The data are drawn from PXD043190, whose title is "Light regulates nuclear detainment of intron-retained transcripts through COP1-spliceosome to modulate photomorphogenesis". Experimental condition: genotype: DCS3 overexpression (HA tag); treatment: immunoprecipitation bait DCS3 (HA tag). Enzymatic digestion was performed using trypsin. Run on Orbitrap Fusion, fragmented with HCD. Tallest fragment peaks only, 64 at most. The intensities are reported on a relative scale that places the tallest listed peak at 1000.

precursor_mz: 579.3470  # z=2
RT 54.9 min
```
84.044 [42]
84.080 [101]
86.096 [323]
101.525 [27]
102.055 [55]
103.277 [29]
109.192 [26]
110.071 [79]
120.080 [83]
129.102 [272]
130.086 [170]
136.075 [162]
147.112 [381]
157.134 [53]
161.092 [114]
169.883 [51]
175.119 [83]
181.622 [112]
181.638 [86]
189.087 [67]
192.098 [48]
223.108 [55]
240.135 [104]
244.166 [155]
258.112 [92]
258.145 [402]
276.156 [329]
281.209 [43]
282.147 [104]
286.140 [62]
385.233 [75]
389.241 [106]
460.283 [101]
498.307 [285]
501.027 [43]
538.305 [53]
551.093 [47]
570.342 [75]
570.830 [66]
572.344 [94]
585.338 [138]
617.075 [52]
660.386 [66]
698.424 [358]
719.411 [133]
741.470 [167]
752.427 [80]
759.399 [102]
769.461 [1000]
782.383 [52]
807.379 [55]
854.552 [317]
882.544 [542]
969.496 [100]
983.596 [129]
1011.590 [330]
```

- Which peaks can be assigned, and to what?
    147.112 y1 +K
  276.156 y2 +E
  389.241 y3 +I
  460.283 y4 +A
  498.307 b4
  585.338 b5 +S
  698.424 b6 +I
  769.461 b7 +A
  385.233 b7++
  882.544 b8 +I
  1011.590 b9 +E
  129.102 y1-H2O
  130.086 y1-NH3
  258.145 y2-H2O
  752.427 b7-NH3
  741.470 a7
  854.552 a8
  983.596 a9
  570.342 parent-H2O++
  84.044 imm. E-H2O
  84.080 imm. K-NH3
  86.096 imm. L/I
  102.055 imm. E

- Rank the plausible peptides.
  RLIDSIAIEK
Est. probability: 0.99

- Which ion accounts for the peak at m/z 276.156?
  The signal at m/z 276.156 is annotated y2: the last 2 residues (EK), charge 1+.

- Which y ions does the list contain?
  y1, y2, y3 and y4.